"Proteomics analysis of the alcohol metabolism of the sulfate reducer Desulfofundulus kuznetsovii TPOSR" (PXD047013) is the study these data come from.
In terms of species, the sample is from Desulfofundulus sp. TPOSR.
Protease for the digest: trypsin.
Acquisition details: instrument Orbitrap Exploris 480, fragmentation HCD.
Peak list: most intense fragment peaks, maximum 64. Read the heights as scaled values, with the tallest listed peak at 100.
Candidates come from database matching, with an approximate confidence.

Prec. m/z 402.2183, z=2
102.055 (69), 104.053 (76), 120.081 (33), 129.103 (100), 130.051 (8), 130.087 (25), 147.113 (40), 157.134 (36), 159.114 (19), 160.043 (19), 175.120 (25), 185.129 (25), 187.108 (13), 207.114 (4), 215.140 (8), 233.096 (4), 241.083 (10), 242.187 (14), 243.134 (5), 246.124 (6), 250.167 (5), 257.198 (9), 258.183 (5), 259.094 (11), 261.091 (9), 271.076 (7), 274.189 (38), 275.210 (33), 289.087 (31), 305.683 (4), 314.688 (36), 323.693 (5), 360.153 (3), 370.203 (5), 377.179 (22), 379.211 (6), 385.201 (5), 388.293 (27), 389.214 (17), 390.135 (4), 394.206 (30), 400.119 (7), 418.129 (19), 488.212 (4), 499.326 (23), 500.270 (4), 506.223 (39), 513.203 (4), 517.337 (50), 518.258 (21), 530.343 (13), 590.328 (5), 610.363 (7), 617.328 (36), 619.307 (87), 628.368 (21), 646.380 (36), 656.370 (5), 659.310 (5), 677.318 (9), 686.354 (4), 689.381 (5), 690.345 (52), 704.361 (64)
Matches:
* LALESDR - 0.95
PTMs: none; Chemical formula: C33H58N10O13; Theoretical neutral mass: 802.4185 Da; Precursor mass error: +4.4 ppm; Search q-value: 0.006; Precursor neutral mass: 802.422 Da
Annotated peaks: {"imm E": 102.055, "a2": 157.134, "y1": 175.120, "b2": 185.129, "y3-NH3": 360.153, "y3": 377.179, "y4-H2O": 488.212, "y4": 506.223, "y5": 619.307, "y6": 690.345}